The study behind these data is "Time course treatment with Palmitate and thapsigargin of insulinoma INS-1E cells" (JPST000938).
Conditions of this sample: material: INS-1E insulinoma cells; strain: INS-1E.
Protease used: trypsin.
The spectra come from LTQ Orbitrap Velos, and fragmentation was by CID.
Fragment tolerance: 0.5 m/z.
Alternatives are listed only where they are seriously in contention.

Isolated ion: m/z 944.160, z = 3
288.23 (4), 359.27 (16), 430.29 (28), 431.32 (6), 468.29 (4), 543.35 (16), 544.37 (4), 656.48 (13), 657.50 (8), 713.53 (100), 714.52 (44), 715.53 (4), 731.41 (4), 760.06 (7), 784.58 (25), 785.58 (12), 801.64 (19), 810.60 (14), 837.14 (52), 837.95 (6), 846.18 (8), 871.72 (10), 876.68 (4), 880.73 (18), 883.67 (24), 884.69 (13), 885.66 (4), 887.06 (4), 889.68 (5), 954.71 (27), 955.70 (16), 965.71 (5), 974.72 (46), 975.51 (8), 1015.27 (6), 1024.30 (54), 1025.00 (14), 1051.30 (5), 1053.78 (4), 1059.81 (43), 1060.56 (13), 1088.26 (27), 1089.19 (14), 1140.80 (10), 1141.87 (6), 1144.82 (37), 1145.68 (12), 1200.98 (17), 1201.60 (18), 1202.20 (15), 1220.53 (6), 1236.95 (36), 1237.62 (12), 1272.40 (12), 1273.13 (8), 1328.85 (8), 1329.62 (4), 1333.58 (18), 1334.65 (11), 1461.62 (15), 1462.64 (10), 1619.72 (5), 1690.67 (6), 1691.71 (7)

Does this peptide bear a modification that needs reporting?
The answer is yes: an iTRAQ 8-plex tag on the N-terminus and carbamidomethylation on C2.

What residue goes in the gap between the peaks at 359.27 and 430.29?
Between the peaks lies a gap of 71.02, matching alanine (A), for which the residue mass is 71.04.

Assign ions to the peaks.
288.23 (y(2)), 359.27 (y(3)), 430.29 (y(4)), 543.35 (y(5)), 656.48 (y(6)), 713.53 (y(7)), 784.58 (y(8)), 883.67 (y(9)), 954.71 (y(10)), 1053.78 (y(11)), 1140.80 (y(12)), 468.29 (b(1)), 1220.53 (b(7)), 1333.58 (b(8)), 1461.62 (b(9)), 731.41 (b(9) 2+), 760.06 (b(10) 2+), 1619.72 (b(11)), 810.60 (b(11) 2+), 1690.67 (b(12)), 846.18 (b(12) 2+), 889.68 (b(13) 2+), 974.72 (b(15) 2+), 1024.30 (b(16) 2+), 1059.81 (b(17) 2+), 1088.26 (b(18) 2+), 1144.82 (b(19) 2+), 1201.60 (b(20) 2+), 1236.95 (b(21) 2+), 1272.40 (b(22) 2+), 1328.85 (b(23) 2+), 837.14 (b(12)-H2O 2+), 965.71 (b(15)-H2O 2+), 431.32 (y(4) isotope), 544.37 (y(5) isotope), 657.50 (y(6) isotope), 714.52 (y(7) isotope), 785.58 (y(8) isotope), 884.69 (y(9) isotope), 955.70 (y(10) isotope), 1141.87 (y(12) isotope), 1334.65 (b(8) isotope), 1462.64 (b(9) isotope), 1691.71 (b(12) isotope)

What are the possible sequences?
* (+304.21)-YC(+57.02)TFNDDIQGTASVAVAGLLAALR (prob. 0.99)